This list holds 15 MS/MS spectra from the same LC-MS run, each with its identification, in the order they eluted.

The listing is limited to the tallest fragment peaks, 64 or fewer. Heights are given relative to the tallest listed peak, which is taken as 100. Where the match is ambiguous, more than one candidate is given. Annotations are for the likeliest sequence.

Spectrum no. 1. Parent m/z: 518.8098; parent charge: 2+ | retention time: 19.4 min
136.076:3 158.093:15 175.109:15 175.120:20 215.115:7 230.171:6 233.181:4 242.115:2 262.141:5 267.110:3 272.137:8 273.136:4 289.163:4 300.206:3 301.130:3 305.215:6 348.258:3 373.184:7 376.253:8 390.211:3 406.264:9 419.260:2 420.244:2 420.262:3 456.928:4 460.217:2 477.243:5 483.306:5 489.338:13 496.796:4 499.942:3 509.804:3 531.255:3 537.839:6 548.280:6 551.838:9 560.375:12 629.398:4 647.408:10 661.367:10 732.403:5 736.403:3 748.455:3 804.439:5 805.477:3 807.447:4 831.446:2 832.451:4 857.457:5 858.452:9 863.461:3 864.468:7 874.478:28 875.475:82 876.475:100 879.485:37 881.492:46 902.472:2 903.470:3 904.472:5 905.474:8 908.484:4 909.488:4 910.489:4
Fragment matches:
175.120: y1 +R
289.163: y3 +GG
390.211: y4 +T
477.243: y5 +S
548.280: y6 +A
661.367: y7 +L
376.253: b1 +[+304.2071]-A
489.338: b2 +L
560.375: b3 +A
647.408: b4 +S
748.455: b5 +T
805.477: b6 +G
158.093: y1-NH3
215.115: y2-NH3
272.137: y3-NH3
373.184: y4-NH3
460.217: y5-NH3
531.255: y6-NH3
629.398: b4-H2O
348.258: a1
509.804: precursor-H2O++
305.215: whole tag
Ranked matches:
* [+304.2071]-ALASTGGR (99%)

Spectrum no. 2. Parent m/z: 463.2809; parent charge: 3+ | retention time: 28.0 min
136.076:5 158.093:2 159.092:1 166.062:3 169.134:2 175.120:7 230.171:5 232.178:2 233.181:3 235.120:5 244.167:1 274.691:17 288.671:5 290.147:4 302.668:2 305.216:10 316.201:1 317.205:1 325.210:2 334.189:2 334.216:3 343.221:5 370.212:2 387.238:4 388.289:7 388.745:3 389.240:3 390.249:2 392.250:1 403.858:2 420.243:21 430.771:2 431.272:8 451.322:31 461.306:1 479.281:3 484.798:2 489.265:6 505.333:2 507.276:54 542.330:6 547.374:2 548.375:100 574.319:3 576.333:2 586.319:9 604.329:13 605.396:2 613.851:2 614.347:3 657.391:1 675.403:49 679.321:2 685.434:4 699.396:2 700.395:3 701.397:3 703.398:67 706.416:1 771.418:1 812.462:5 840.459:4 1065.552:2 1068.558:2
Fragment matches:
451.322: y1 +K[+304.2071]
548.375: y2 +P
274.691: y2++
685.434: y3 +H
343.221: y3++
484.798: y6++ +SPV
420.243: b1 +[+304.2071]-D
507.276: b2 +S
604.329: b3 +P
703.398: b4 +V
840.459: b5 +H
489.265: b2-H2O
586.319: b3-H2O
392.250: a1
479.281: a2
576.333: a3
675.403: a4
812.462: a5
235.120: int. HP
334.189: int. PVH
305.216: whole tag
Ranked matches:
* [+304.2071]-DSPVHPK[+304.2071] (99%)

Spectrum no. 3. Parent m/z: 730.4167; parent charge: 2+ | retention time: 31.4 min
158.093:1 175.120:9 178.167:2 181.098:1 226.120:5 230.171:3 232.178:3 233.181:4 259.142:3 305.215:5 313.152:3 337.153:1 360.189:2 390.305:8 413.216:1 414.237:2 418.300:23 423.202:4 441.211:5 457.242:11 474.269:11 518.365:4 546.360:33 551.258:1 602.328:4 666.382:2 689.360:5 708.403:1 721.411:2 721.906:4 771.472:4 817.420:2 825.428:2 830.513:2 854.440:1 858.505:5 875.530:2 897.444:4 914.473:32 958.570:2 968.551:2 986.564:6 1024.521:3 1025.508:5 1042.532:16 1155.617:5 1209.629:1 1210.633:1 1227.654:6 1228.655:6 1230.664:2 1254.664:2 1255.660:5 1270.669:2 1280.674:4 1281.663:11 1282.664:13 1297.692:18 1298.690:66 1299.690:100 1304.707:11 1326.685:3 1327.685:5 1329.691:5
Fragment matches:
175.120: y1 +R
474.269: y4 +PTT
602.328: y5 +Q
689.360: y6 +S
817.420: y7 +Q
914.473: y8 +P
1042.532: y9 +Q
418.300: b1 +[+304.2071]-L
546.360: b2 +Q
771.472: b4 +PQ
858.505: b5 +S
986.564: b6 +Q
158.093: y1-NH3
259.142: y2-NH3
360.189: y3-NH3
457.242: y4-NH3
897.444: y8-NH3
1024.521: y9-H2O
1025.508: y9-NH3
968.551: b6-H2O
390.305: a1
518.365: a2
830.513: a5
958.570: a6
721.411: precursor-H2O++
721.906: precursor-NH3++
313.152: int. PQS
441.211: int. QPQS
305.215: whole tag
Ranked matches:
* [+304.2071]-LQPQSQPTTR (99%)

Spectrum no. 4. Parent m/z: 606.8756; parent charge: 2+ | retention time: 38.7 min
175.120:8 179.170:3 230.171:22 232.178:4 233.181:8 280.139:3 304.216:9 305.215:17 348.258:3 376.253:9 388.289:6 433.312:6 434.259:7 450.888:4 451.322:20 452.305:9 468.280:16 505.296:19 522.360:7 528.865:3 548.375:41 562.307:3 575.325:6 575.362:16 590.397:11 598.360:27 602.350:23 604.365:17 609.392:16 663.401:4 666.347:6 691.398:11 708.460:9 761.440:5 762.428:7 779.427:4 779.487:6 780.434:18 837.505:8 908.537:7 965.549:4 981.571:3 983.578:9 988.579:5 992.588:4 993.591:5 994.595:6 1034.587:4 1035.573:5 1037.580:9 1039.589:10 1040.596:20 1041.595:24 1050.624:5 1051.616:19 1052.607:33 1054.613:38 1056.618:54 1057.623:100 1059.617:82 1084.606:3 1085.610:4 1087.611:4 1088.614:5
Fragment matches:
175.120: y1 +R
609.392: y5
708.460: y6 +V
779.487: y7 +A
434.259: b1 +[+304.2071]-E
505.296: b2 +A
604.365: b3 +V
598.360: precursor-NH3++
305.215: whole tag
Ranked matches:
* [+304.2071]-EAVLHALR (90%)

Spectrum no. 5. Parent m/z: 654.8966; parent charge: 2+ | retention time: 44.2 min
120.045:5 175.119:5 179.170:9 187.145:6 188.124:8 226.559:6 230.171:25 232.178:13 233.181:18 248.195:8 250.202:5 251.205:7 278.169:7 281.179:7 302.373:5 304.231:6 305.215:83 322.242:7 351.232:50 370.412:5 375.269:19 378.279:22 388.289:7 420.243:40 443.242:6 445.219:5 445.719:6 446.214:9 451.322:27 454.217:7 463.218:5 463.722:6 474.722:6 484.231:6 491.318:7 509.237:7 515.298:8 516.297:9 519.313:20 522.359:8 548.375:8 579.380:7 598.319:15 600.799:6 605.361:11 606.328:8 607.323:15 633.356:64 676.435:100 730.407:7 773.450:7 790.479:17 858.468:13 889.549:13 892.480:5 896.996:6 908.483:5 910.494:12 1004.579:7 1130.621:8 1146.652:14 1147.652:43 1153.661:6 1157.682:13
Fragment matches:
451.322: y1 +K[+304.2071]
522.359: y2 +A
579.380: y3 +G
676.435: y4 +P
790.479: y5 +N
889.549: y6 +V
420.243: b1 +[+304.2071]-D
519.313: b2 +V
633.356: b3 +N
730.407: b4 +P
858.468: b6 +GA
773.450: y5-NH3
491.318: a2
605.361: a3
305.215: whole tag
Ranked matches:
* [+304.2071]-DVNPGAK[+304.2071] (99%)

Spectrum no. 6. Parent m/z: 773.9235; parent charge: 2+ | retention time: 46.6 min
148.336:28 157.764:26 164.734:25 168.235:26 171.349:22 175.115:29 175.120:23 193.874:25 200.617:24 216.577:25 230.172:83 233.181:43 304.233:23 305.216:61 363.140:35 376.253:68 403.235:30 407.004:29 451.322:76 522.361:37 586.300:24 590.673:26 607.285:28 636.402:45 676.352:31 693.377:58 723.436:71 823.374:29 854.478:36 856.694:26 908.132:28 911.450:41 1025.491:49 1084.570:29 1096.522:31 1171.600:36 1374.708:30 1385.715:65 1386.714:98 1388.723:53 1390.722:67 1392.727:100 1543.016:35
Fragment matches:
451.322: y1 +K[+304.2071]
522.361: y2 +A
636.402: y3 +N
723.436: y4 +S
854.478: y5 +M
1084.570: y7 +TE
1171.600: y8 +S
586.300: y8++
376.253: b1 +[+304.2071]-A
693.377: b4 +STE
911.450: b6 +MS
1025.491: b7 +N
1096.522: b8 +A
305.216: whole tag
Ranked matches:
* [+304.2071]-ASTEMSNAK[+304.2071] (99%)

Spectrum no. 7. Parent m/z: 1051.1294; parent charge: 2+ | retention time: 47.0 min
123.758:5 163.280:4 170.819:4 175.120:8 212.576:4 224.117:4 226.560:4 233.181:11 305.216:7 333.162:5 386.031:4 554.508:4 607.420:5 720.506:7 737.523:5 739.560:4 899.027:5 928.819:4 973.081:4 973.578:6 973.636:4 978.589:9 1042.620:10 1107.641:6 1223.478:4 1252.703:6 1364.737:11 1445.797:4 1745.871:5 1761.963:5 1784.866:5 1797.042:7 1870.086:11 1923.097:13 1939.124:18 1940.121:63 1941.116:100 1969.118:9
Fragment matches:
175.120: y1 +R
607.420: y2 +K[+304.2071]
720.506: y3 +I
978.589: y5 +EE
1107.641: y6 +E
1364.737: y8 +QE
737.523: b1 +[+304.2071]-K[+304.2071]
1252.703: b5
1042.620: precursor-NH3++
305.216: whole tag
Ranked matches:
* [+304.2071]-K[+304.2071]QEEEEIK[+304.2071]R (99%)

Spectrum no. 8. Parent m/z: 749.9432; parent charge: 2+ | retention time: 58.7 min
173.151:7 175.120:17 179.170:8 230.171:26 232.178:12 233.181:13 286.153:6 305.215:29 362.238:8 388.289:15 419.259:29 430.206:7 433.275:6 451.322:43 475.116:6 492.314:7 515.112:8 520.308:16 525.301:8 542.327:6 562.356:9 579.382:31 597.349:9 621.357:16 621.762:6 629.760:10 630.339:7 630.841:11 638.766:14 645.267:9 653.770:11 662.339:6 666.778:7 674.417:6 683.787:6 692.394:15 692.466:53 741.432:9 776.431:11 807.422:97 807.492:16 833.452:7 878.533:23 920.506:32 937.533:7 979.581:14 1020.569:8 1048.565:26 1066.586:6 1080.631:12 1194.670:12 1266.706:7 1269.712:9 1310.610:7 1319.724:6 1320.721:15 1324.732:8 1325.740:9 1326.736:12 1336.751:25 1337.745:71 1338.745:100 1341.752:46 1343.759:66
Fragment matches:
451.322: y1 +K[+304.2071]
579.382: y2 +Q
692.466: y3 +L
807.492: y4 +D
878.533: y5 +A
979.581: y6 +T
1080.631: y7 +T
419.259: b1 +[+304.2071]-N
520.308: b2 +T
621.357: b3 +T
692.394: b4 +A
807.422: b5 +D
920.506: b6 +L
1048.565: b7 +Q
562.356: y2-NH3
492.314: a2
1020.569: a7
741.432: precursor-NH3++
305.215: whole tag
Ranked matches:
* [+304.2071]-NTTADLQK[+304.2071] (99%)

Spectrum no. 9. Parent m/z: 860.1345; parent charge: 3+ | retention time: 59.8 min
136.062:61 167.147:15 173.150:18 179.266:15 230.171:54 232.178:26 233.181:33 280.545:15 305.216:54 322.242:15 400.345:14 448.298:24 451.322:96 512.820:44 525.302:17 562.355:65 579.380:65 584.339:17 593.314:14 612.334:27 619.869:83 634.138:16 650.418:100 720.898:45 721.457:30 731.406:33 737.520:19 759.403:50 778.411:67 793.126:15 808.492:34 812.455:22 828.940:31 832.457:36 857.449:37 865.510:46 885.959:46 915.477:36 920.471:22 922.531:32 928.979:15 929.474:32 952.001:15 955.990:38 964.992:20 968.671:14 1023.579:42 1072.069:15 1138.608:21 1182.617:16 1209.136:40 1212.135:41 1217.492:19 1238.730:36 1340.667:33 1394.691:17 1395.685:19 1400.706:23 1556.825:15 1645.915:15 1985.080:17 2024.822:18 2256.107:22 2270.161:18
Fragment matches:
451.322: y1 +K[+304.2071]
579.380: y2 +Q
650.418: y3 +A
721.457: y4 +A
808.492: y5 +S
865.510: y6 +G
922.531: y7 +G
1023.579: y8 +T
1138.608: y9 +D
1340.667: y11 +SD
737.520: b1 +[+304.2071]-K[+304.2071]
448.298: b3++ +SA
512.820: b4++ +E
562.355: b5++ +V
1238.730: b6 +D
619.869: b6++
720.898: b8++ +SD
778.411: b9++ +D
828.940: b10++ +T
857.449: b11++ +G
885.959: b12++ +G
929.474: b13++ +S
964.992: b14++ +A
920.471: b13-H2O++
955.990: b14-H2O++
305.216: whole tag
Ranked matches:
* [+304.2071]-K[+304.2071]SAEVDSDDTGGSAAQK[+304.2071] (99%)

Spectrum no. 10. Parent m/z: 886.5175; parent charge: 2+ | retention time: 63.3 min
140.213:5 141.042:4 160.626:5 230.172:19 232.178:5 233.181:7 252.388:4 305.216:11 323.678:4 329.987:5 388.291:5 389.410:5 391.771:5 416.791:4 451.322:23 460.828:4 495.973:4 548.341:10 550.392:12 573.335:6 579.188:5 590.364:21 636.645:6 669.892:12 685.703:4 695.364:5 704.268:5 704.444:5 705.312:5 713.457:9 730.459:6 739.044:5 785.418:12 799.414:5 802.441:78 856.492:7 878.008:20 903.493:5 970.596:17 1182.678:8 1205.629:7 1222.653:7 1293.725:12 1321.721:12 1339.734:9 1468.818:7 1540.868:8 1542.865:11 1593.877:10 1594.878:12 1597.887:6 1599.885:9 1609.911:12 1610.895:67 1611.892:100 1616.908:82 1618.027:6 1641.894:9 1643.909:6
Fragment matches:
451.322: y1 +K[+304.2071]
550.392: y2 +V
713.457: y3 +Y
970.596: y6 +TGV
1182.678: y8 +PD
669.892: y9++ +R
590.364: b2 +[+304.2071]-ER
802.441: b4 +PD
903.493: b5 +T
1222.653: b8 +GVY
1321.721: b9 +V
573.335: b2-NH3
785.418: b4-NH3
1205.629: b8-NH3
1293.725: a9
878.008: precursor-NH3++
305.216: whole tag
Ranked matches:
* [+304.2071]-ERPDTGVYVK[+304.2071] (99%)

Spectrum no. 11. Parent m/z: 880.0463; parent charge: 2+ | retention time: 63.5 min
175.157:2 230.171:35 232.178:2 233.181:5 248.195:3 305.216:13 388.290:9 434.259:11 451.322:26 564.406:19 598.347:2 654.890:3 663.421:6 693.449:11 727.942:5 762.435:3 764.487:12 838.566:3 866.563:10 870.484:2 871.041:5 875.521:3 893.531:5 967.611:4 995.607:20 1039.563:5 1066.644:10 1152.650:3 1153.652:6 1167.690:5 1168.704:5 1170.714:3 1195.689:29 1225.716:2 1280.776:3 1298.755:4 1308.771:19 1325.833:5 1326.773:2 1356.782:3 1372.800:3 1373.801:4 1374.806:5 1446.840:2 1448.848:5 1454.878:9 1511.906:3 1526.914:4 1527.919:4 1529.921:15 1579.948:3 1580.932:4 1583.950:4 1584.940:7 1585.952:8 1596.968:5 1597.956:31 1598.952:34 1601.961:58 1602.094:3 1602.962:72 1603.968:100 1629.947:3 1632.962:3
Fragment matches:
451.322: y1 +K[+304.2071]
564.406: y2 +L
693.449: y3 +E
764.487: y4 +A
893.531: y5 +E
1325.833: y6 +K[+304.2071]
663.421: y6++
434.259: b1 +[+304.2071]-E
866.563: b2 +K[+304.2071]
995.607: b3 +E
1066.644: b4 +A
1195.689: b5 +E
598.347: b5++
1308.771: b6 +L
654.890: b6++
875.521: y5-H2O
838.566: a2
967.611: a3
1167.690: a5
1280.776: a6
871.041: precursor-H2O++
762.435: int. K[+304.2071]EAE
305.216: whole tag
1168.704: a5 M+1
Ranked matches:
* [+304.2071]-EK[+304.2071]EAELK[+304.2071] (99%)

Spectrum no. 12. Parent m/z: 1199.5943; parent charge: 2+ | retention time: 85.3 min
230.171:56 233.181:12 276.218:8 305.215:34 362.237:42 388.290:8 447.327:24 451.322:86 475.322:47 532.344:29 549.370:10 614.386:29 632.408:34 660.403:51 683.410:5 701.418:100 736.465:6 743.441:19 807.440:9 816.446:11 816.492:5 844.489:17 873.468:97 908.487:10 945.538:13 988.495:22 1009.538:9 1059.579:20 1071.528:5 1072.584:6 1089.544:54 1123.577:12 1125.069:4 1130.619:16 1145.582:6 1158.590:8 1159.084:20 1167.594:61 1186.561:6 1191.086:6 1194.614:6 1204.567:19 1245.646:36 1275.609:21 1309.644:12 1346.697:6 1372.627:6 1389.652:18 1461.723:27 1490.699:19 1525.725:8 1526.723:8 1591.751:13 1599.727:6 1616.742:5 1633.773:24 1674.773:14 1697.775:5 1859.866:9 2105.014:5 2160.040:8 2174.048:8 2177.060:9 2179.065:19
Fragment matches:
451.322: y1 +K[+304.2071]
614.386: y2 +Y
701.418: y3 +S
816.446: y4 +D
873.468: y5 +G
988.495: y6 +D
1089.544: y7 +T
1204.567: y8 +D
1275.609: y9 +A
1389.652: y10 +N
1490.699: y11 +T
1591.751: y12 +T
362.237: b1 +[+304.2071]-G
475.322: b2 +L
532.344: b3 +G
660.403: b4 +Q
807.440: b5 +M[+15.9949]
908.487: b6 +T
1009.538: b7 +T
1123.577: b8 +N
1194.614: b9 +A
1309.644: b10 +D
1525.725: b12 +TD
1697.775: b14 +GD
683.410: y3-H2O
1071.528: y7-H2O
1186.561: y8-H2O
1372.627: y10-NH3
1859.866: y15-CH4SO
743.441: b5-CH4SO
844.489: b6-CH4SO
945.538: b7-CH4SO
1059.579: b8-CH4SO
1130.619: b9-CH4SO
1245.646: b10-CH4SO
1346.697: b11-CH4SO
1461.723: b12-CH4SO
1633.773: b14-CH4SO
447.327: a2
632.408: a4
1167.594: precursor-CH4SO++
1191.086: precursor-NH3++
305.215: whole tag
1526.723: b12 M+1
Ranked matches:
* [+304.2071]-GLGQM[+15.9949]TTNADTDGDSYK[+304.2071] (99%)

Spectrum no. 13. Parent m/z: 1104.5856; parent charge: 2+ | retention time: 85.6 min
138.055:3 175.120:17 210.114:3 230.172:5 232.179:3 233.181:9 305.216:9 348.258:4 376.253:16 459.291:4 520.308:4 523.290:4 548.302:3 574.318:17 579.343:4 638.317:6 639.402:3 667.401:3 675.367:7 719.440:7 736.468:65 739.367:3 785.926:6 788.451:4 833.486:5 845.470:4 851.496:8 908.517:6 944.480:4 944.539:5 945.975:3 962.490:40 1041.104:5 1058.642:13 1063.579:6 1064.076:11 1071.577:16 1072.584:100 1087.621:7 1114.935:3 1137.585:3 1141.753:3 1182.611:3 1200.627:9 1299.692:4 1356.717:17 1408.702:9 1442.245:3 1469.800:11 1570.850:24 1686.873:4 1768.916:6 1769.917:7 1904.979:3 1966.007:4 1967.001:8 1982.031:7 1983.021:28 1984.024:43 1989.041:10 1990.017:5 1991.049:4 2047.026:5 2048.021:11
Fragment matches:
175.120: y1 +R
736.468: y3 +K[+304.2071]E
851.496: y4 +D
908.517: y5 +G
1071.577: y6 +Y
1200.627: y7 +E
1299.692: y8 +V
1356.717: y9 +G
1469.800: y10 +L
1570.850: y11 +T
785.926: y11++
376.253: b1 +[+304.2071]-A
523.290: b2 +M[+15.9949]
638.317: b3 +D
739.367: b4 +T
1137.585: b8
719.440: y3-NH3
833.486: y4-H2O
1182.611: y7-H2O
1768.916: y13-CH4SO
459.291: b2-CH4SO
574.318: b3-CH4SO
675.367: b4-CH4SO
788.451: b5-CH4SO
845.470: b6-CH4SO
944.539: b7-CH4SO
1408.702: b11-CH4SO
348.258: a1
1072.584: precursor-CH4SO++
305.216: whole tag
1769.917: y13-CH4SO M+1
Ranked matches:
* [+304.2071]-AM[+15.9949]DTLGVEYGDK[+304.2071]ER (99%)

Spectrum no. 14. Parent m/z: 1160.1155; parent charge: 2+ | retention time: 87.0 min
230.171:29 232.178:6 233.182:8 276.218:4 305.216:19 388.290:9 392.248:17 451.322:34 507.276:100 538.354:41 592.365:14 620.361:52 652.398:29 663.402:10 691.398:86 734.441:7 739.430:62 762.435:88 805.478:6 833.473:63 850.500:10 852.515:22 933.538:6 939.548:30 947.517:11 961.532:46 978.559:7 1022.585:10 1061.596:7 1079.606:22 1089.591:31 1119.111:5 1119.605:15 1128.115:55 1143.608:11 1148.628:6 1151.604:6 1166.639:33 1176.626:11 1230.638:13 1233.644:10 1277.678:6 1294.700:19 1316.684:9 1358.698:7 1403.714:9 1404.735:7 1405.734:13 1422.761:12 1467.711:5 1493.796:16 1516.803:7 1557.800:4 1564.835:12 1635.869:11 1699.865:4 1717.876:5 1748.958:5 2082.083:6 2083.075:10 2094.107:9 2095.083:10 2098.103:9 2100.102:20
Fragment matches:
451.322: y1 +K[+304.2071]
538.354: y2 +S
652.398: y3 +N
739.430: y4 +S
852.515: y5 +L
939.548: y6 +S
1143.608: y8 +GM[+15.9949]
1230.638: y9 +S
1358.698: y10 +Q
1557.800: y12 +AQ
1699.865: y14 +AA
392.248: b1 +[+304.2071]-S
507.276: b2 +D
620.361: b3 +I
691.398: b4 +A
762.435: b5 +A
833.473: b6 +A
961.532: b7 +Q
1089.591: b8 +Q
1176.626: b9 +S
1233.644: b10 +G
1467.711: b12 +M[+15.9949]S
1022.585: y7-CH4SO
1079.606: y8-CH4SO
1166.639: y9-CH4SO
1294.700: y10-CH4SO
1422.761: y11-CH4SO
1493.796: y12-CH4SO
1564.835: y13-CH4SO
1635.869: y14-CH4SO
1748.958: y15-CH4SO
1316.684: b11-CH4SO
1403.714: b12-CH4SO
1516.803: b13-CH4SO
1717.876: b15-CH4SO
592.365: a3
663.402: a4
734.441: a5
805.478: a6
933.538: a7
1061.596: a8
1148.628: a9
1128.115: precursor-CH4SO++
1151.604: precursor-NH3++
305.216: whole tag
Ranked matches:
* [+304.2071]-SDIAAAQQSGM[+15.9949]SLSNSK[+304.2071] (99%)

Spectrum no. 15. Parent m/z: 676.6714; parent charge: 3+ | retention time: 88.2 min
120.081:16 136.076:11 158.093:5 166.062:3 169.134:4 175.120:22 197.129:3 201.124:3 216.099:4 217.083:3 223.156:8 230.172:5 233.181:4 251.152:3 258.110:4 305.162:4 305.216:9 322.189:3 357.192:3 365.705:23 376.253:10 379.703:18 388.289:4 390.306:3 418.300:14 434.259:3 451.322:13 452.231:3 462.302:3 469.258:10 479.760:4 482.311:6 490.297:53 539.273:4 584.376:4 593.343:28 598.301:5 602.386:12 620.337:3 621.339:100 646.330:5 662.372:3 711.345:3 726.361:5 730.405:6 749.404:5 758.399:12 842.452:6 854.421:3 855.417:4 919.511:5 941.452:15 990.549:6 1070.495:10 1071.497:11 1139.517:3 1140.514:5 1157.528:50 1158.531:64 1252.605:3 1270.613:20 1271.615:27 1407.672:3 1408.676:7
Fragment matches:
175.120: y1 +R
322.189: y2 +F
469.258: y3 +F
598.301: y4 +E
726.361: y5 +Q
854.421: y6 +Q
941.452: y7 +S
1070.495: y8 +E
1157.528: y9 +S
1270.613: y10 +I
1407.672: y11 +H
376.253: b1 +[+304.2071]-A
490.297: b2 +N
621.339: b3 +M
758.399: b4 +H
379.703: b4++
479.760: b6++ +IS
158.093: y1-NH3
305.162: y2-NH3
452.231: y3-NH3
1139.517: y9-H2O
1252.605: y10-H2O
462.302: a2
593.343: a3
730.405: a4
201.124: int. IS
216.099: int. SQ
217.083: int. SE
223.156: int. HI-CO
251.152: int. HI
258.110: int. QE
120.081: F immonium
305.216: whole tag
855.417: y6 M+1
1071.497: y8 M+1
1158.531: y9 M+1
1271.615: y10 M+1
Ranked matches:
* [+304.2071]-ANMHISESQQEFFR (99%)

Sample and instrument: The sample originates from Mus musculus. Recorded for this sample: run type: fraction series; material: hippocampus; fraction: 40. The peptides result from digestion with trypsin. Fragment spectra were generated by HCD and measured on Orbitrap Exploris 480.